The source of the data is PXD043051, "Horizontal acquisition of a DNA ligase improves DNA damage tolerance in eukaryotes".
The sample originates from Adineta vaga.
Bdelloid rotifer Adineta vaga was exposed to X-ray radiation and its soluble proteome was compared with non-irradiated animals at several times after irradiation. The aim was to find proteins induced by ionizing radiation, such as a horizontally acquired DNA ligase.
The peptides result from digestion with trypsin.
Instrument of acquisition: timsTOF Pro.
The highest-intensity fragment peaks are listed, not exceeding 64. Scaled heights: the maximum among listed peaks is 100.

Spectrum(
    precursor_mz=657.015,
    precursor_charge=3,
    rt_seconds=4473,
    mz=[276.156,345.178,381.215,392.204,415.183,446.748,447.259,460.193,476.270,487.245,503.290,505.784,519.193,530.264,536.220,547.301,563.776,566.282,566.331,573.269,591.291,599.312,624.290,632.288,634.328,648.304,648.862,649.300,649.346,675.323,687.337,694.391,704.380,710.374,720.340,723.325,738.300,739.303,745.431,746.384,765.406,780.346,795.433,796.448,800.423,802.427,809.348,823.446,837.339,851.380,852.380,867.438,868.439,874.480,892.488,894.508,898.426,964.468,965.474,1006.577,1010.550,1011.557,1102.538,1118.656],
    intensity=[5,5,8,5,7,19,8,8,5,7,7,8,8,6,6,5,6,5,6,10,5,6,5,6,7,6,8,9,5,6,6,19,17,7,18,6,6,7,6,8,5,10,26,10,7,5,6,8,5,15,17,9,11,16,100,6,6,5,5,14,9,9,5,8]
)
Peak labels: [(381.215, "y3"), (566.331, "y4"), (694.391, "y6"), (795.433, "y7"), (892.488, "y8"), (446.748, "y8 2+"), (503.290, "y9 2+"), (1118.656, "y10"), (573.269, "b5"), (720.340, "b6"), (851.380, "b7"), (964.468, "b8"), (874.480, "y8-H2O"), (392.204, "internal-FML"), (536.220, "internal-MQEF"), (599.312, "internal-PTGAK(+57.02)S"), (965.474, "b8 M+1")]
Proposed peptides:
- LAMQEFMLLPTGAK(+57.02)SFK (strong, 90%)
Mods: carbamidomethylation on K14
Formula: C90H145N21O24S2
Cleavages seen: 9 of 16
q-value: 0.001
Neutral mass: 1968.023 Da
Residues the ladder does not order: L1-E5, G12-A13, S15-K17